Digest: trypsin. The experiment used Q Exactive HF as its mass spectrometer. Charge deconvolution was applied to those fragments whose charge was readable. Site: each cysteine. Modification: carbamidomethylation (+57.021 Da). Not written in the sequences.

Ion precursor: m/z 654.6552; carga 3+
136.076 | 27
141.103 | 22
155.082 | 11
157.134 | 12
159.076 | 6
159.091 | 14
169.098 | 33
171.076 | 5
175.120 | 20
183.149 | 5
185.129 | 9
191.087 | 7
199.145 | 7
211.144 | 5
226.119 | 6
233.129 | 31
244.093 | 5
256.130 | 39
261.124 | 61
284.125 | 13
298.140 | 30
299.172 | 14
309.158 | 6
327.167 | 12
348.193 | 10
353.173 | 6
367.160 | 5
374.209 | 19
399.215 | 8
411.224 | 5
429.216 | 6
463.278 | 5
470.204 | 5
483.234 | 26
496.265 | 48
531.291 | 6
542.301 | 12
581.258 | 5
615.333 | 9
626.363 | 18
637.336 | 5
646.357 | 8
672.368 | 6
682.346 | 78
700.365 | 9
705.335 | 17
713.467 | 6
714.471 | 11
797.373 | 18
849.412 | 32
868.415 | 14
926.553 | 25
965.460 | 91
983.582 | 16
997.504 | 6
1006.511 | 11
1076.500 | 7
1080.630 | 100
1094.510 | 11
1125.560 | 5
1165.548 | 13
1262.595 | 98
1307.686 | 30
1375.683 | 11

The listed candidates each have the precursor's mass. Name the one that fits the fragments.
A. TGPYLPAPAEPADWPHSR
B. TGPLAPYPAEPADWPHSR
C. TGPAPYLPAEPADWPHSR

Answer: C

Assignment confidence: near certain
Peak annotations:
ion	m/z
y1	175.120
y3	399.215
y4	496.265
y5	682.346
y6	797.373
y7	868.415
y8	965.460
y8^2	483.234
y9	1094.510
y10	1165.548
y11	1262.595
y12	1375.683
b2	159.076
b3	256.130
b4	327.167
b7	700.365
b10	997.504
y9-H2O	1076.500
b4-H2O	309.158
a4	299.172
int. PA-CO	141.103
int. GP	155.082
int. PA	169.098
int. LP-CO	183.149
int. LP	211.144
int. GPA	226.119
int. PY-CO	233.129
int. PY	261.124
int. PAD	284.125
int. PAE	298.140
int. PYL	374.209
int. LPAE	411.224
int. PAPY	429.216
int. PADW	470.204
int. PAPYL	542.301
int. PAEPAD	581.258
Imm-Y	136.076
Imm-W	159.091